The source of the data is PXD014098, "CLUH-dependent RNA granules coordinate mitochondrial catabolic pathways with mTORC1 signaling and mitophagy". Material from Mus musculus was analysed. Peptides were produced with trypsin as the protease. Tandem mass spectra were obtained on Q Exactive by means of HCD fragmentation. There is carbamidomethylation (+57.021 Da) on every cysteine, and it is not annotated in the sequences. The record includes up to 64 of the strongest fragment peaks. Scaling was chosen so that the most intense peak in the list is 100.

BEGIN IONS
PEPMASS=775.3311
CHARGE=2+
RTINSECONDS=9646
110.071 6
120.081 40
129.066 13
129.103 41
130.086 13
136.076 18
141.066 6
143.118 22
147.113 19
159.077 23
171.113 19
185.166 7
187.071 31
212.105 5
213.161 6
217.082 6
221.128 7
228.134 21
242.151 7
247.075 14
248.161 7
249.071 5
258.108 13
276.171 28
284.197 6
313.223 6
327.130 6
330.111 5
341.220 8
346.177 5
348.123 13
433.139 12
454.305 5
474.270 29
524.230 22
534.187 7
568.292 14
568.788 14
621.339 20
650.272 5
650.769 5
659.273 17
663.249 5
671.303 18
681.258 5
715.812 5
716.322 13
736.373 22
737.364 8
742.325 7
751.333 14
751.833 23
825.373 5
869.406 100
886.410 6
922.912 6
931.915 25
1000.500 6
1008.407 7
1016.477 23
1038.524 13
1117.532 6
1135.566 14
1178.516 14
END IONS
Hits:
1. GEMDTFPTFKFDD, 99%
Error: +2.2 ppm
From protein: ATP synthase peripheral stalk subunit F6, mitochondrial (Atp5pf, P97450)
Protein positions: 85-97
Termini: one end was not made by the enzyme
Residues whose order the peaks leave open: G1-E2, M3-D4, P7-T8, K10-F11
Identified fragments: 869.406: y7; 120.081: imm. F; 187.071: b2; 474.270: int. PTFK; 159.077: a2; 1016.477: y8; 524.230: y4; 736.373: int. PTFKFD; 621.339: int. PTFKF; 671.303: y5; 348.123: int. MDT; 433.139: b4; 1008.407: b9-H2O; 534.187: b5; 1117.532: y9; 663.249: b6-H2O; 330.111: int. MDT-H2O; 681.258: b6; 249.071: y2; 346.177: int. TFP